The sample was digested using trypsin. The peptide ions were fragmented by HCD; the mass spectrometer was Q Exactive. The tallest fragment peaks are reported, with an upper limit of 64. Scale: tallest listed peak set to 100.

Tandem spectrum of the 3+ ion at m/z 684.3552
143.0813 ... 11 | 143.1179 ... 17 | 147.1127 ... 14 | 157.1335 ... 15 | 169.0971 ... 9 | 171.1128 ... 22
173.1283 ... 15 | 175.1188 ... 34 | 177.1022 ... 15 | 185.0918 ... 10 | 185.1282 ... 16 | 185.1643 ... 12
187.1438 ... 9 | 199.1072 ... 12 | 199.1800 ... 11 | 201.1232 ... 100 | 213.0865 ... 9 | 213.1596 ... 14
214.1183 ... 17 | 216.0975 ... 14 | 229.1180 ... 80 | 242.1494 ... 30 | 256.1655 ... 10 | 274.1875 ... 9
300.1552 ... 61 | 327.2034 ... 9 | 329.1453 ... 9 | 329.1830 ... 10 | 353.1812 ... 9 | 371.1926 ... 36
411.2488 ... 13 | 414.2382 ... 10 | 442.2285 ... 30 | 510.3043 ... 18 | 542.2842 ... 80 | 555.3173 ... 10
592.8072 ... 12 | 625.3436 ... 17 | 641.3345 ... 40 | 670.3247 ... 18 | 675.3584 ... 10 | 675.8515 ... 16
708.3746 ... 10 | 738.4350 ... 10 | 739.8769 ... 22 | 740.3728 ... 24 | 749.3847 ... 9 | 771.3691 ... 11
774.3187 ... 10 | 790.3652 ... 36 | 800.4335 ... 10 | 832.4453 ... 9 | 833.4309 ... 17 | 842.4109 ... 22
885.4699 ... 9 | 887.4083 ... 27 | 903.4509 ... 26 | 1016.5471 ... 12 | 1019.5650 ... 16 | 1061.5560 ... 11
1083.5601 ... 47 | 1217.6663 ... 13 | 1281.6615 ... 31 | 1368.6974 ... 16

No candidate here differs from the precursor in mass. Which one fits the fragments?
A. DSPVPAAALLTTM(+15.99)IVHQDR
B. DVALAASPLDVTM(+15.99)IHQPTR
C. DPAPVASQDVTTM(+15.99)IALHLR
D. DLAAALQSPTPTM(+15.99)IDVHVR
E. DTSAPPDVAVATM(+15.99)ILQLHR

D, i.e. DLAAALQSPTPTM(+15.99)IDVHVR.

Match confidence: 99%
Marked peaks:
* 143.08 = int AA
* 157.13 = int LA-CO
* 171.11 = int PT-CO
* 175.12 = y1
* 185.09 = int SP
* 185.13 = int LA
* 199.11 = int PT
* 201.12 = a2
* 214.12 = int AAA
* 216.10 = int QS
* 229.12 = b2
* 242.15 = int LQ
* 256.17 = int LAA
* 274.19 = y2
* 300.16 = b3
* 327.20 = int LAAA
* 329.18 = int LQS
* 353.18 = b4-H2O
* 371.19 = b4
* 411.25 = y3
* 442.23 = b5
* 542.28 = y9++
* 555.32 = b6
* 592.81 = y10++
* 625.34 = y5
* 641.33 = y11++
* 675.85 = y12-H2O++
* 739.88 = y13-H2O++
* 740.37 = y13-NH3++
* 1019.57 = y9-CH4SO
* 1083.56 = y9
* 1217.67 = y11-CH4SO
* 1281.66 = y11
* 1368.70 = y12